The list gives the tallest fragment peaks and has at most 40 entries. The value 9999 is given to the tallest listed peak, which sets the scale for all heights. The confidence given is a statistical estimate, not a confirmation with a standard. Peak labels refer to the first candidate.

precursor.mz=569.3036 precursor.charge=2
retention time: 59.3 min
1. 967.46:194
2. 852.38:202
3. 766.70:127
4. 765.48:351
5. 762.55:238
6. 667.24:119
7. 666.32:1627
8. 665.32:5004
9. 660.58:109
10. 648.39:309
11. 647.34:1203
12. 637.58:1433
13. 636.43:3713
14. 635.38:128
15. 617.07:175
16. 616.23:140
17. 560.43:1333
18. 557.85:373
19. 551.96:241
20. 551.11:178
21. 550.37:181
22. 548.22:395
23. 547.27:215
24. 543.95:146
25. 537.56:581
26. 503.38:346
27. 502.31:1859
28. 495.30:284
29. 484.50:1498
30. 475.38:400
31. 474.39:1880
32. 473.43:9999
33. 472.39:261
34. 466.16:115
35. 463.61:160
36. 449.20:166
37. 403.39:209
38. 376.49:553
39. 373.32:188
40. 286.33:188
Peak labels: 376.49 (y1 +K[TMT6plex]) | 473.43 (y2 +P) | 636.43 (y3 +Y) | 765.48 (y4 +E) | 484.50 (y6^2 +DS) | 502.31 (b5) | 665.32 (b6 +Y) | 762.55 (b7 +P) | 647.34 (b6-18) | 560.43 (prec-18^2) | 474.39 (y2 isotope) | 503.38 (b5 isotope) | 637.58 (y3 isotope) | 648.39 (b6-18 isotope) | 666.32 (b6 isotope)
Suggested sequence: AVDSEYPK[TMT6plex]
Confidence: 0.99
Modified residues: a TMT 6/10/11-plex tag on K8; Molecular formula: C48[13C]4H81N10[15N]O17; Precursor error: +0.9 ppm; Matched intensity: 85%; Cleavages seen: 5 of 7; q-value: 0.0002; Order not fixed by the main ion series: A1-V2, D3-S4

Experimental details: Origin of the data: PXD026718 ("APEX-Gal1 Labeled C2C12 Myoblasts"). Species of origin: Mus musculus. Sample details: strain: C2C12; material: myoblast cells; treatment: APEX-galectin-1 proximity labeling; extract: streptavidin enrichment of biotinylated proteins. The proteins were cleaved with trypsin. Spectra from Orbitrap Fusion, fragmentation method CID. Expect fragment mass errors of up to 0.5 m/z.